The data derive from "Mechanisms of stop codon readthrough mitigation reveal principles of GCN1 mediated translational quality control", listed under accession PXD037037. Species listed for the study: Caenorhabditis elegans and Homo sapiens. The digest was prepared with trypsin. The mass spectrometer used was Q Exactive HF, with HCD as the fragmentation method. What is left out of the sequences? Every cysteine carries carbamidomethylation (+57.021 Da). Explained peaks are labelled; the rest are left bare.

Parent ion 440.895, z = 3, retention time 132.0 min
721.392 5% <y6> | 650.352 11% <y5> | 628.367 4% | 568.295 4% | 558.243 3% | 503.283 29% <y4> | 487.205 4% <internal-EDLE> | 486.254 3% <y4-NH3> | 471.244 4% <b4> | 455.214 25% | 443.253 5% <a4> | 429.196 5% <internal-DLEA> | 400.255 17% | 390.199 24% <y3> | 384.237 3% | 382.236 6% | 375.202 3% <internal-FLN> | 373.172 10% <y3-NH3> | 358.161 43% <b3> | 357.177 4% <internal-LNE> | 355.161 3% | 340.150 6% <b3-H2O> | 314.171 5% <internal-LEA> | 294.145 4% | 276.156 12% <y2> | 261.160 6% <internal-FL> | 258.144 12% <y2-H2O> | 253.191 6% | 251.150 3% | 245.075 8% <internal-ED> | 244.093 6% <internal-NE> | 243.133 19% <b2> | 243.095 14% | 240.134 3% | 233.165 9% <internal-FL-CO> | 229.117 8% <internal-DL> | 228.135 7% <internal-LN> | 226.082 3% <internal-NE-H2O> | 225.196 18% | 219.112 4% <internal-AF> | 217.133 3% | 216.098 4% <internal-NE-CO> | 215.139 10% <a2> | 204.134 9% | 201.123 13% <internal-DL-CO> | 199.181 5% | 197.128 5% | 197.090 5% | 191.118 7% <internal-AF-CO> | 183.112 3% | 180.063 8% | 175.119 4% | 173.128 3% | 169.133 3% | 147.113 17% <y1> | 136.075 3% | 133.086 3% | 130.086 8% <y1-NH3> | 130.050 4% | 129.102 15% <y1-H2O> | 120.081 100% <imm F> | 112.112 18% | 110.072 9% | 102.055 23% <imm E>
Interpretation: IEDLEAFLNEK (99%)
Modified residues: none
Calculated monoisotopic mass: 1319.6609 Da
Cleavages seen: 9 of 10
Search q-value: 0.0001
From protein: Large ribosomal subunit protein eL22 (rpl-22, P52819)
Position in protein: 38-48
Organism: Caenorhabditis elegans
Precursor neutral mass: 1319.663 Da
Order not fixed by the main ion series: I1-E2